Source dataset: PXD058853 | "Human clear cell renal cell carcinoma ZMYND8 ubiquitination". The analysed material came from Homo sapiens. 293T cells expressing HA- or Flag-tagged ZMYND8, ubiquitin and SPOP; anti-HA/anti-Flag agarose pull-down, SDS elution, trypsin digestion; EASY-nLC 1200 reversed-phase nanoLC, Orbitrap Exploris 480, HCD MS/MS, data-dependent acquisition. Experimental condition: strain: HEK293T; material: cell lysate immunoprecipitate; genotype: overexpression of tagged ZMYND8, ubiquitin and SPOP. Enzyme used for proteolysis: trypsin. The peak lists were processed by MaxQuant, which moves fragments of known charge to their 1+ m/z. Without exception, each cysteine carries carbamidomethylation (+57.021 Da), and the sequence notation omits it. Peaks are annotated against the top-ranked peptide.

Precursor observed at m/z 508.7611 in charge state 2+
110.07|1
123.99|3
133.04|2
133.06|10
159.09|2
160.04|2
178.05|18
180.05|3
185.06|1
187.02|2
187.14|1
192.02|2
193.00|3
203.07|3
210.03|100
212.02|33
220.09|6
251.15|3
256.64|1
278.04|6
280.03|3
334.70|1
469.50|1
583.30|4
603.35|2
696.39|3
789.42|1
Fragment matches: 110.07 = immonium H, 133.06 = y1, 203.07 = y2-NH3, 220.09 = y2, 251.15 = b2, 583.30 = b5, 696.39 = b6
Possible sequences:
  IHFGQITSN	fairly high
Mods: none | Calculated monoisotopic mass: 1015.5087 Da | Mass error: -1.0 ppm | Bonds covered: 5 of 8 | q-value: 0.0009 | From protein: WD repeat-containing protein 3 (WDR3, Q9UNX4) | Protein positions: 862-870 | Measured neutral mass: 1015.508 Da | Cleavage: one end was not made by the enzyme | Order not fixed by the main ion series: I1-H2, F3-Q5